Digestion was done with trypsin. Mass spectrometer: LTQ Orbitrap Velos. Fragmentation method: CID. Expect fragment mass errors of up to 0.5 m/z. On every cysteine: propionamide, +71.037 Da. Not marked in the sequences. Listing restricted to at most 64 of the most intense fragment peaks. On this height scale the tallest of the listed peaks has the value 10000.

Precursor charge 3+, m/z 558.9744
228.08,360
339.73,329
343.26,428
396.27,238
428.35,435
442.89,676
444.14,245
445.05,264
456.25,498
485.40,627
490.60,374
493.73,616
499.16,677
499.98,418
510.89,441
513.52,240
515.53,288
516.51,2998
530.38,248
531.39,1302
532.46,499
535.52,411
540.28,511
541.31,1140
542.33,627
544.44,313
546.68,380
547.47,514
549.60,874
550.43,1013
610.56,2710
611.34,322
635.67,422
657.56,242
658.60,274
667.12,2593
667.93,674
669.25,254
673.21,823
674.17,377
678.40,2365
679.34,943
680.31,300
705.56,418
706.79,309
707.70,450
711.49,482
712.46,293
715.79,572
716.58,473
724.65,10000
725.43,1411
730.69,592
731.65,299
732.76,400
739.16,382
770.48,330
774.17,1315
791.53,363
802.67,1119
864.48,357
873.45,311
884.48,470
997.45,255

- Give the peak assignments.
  {"228.08": "b3", "343.26": "b4", "456.25": "b5", "516.51": "y14+++", "531.39": "y5", "532.46": "y5 isotope", "610.56": "y11++", "667.12": "y12++", "678.40": "y6", "679.34": "y6 isotope", "724.65": "y13++", "770.48": "b8", "774.17": "y14++", "791.53": "y7", "802.67": "y15++", "884.48": "b9", "997.45": "b10"}

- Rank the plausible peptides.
  #1 AGVDIDKANLFVDGIK - 0.99

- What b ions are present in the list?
  b3, b4, b5, b8, b9 and b10.

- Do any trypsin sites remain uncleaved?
  1 (after K7).